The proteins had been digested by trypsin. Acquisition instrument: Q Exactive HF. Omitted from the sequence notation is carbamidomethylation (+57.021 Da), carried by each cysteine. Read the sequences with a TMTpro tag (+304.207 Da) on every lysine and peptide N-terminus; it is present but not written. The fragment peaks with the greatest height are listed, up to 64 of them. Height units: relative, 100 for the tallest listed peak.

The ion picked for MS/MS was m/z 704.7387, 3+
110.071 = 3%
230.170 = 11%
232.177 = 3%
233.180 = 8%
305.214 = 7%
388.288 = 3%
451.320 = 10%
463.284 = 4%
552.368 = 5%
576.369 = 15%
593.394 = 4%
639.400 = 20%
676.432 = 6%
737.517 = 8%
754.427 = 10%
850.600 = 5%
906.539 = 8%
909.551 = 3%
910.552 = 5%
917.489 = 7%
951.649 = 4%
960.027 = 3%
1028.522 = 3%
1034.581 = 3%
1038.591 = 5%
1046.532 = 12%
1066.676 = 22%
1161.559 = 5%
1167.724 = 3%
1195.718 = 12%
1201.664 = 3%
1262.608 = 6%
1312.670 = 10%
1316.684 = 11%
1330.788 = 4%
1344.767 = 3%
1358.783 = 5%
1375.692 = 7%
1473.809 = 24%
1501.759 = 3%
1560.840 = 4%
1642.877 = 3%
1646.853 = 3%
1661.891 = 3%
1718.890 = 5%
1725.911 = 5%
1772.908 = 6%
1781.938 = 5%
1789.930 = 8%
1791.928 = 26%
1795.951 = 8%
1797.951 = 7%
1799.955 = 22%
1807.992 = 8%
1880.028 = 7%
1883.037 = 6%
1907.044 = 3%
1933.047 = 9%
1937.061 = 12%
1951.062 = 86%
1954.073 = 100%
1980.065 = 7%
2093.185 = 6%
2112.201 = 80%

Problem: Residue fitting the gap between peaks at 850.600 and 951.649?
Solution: Gap 101.049: threonine (T), residue mass 101.048.

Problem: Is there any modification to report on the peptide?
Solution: No, nothing to report.

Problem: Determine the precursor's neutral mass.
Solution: A neutral mass of 2111.194 Da follows from (m/z − 1.00728) × 3.

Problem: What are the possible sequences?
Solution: KLTDEYDSTK
Probability correct: 0.99

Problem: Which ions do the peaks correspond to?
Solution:
mz,ion
305.214,tag ion
451.320,y1
552.368,y2
639.400,y3
737.517,b1
754.427,y4
850.600,b2
917.489,y5
951.649,b3
1028.522,y6-H2O
1046.532,y6
1066.676,b4
1161.559,y7
1167.724,a5
1195.718,b5
1262.608,y8
1330.788,a6
1358.783,b6
1375.692,y9
1473.809,b7
1560.840,b8
1661.891,b9
2112.201,prec

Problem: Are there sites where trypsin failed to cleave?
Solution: 1: after K1.

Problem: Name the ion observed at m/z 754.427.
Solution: Peak m/z 754.427 -> y4: the last 4 residues (DSTK), charge 1+.